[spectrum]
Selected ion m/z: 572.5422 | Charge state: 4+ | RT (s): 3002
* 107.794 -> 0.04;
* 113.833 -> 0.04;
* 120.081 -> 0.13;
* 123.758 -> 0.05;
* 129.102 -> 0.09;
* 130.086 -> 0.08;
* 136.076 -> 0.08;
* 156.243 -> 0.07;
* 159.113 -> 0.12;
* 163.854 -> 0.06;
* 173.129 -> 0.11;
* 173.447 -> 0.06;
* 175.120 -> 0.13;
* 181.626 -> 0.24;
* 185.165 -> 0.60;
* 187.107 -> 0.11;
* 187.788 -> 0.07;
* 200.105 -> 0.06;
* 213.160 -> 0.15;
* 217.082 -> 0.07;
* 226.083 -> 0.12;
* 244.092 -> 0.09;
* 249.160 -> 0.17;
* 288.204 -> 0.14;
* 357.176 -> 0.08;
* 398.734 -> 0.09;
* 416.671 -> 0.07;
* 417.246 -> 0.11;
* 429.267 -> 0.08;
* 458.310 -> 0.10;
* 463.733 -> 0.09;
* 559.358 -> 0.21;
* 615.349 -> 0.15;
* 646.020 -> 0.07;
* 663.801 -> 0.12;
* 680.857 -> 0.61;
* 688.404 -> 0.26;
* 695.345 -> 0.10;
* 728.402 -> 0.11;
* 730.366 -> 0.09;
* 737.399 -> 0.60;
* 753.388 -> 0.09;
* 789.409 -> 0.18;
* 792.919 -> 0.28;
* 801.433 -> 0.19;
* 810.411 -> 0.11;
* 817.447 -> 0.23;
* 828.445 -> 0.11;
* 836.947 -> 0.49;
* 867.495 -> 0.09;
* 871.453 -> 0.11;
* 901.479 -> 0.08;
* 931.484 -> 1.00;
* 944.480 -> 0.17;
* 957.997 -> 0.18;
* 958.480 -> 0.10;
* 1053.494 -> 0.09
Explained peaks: y1 +R 175.120 | y2 +L 288.204 | y3 +E 417.246 | y6 +EKD 789.409 | y11^2 680.857 | y12^2 +L 737.399 | y13^2 +Q 801.433 | y14^2 +A 836.947 | y16^2 +NQ 957.997 | b2 +VS 187.107 | y13-NH3^2 792.919 | a2 159.113 | int. EIN 357.176
Ranked matches:
1. VSGENQAQLSEINKEKDELR (firm)
Mods: none
Chemical formula: C94H159N29O37
Calculated monoisotopic mass: 2286.1452 Da
Share of listed intensity explained: 35%
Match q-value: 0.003
Neutral mass: 2286.140 Da

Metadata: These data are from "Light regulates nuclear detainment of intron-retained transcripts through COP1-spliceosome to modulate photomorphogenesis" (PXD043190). Sample species: Arabidopsis thaliana. Recorded for this sample: genotype: DCS1 overexpression (YFP tag); treatment: immunoprecipitation bait DCS1 (YFP tag). The enzyme used for digestion was trypsin. Fragment spectra were generated by HCD and measured on Orbitrap Fusion.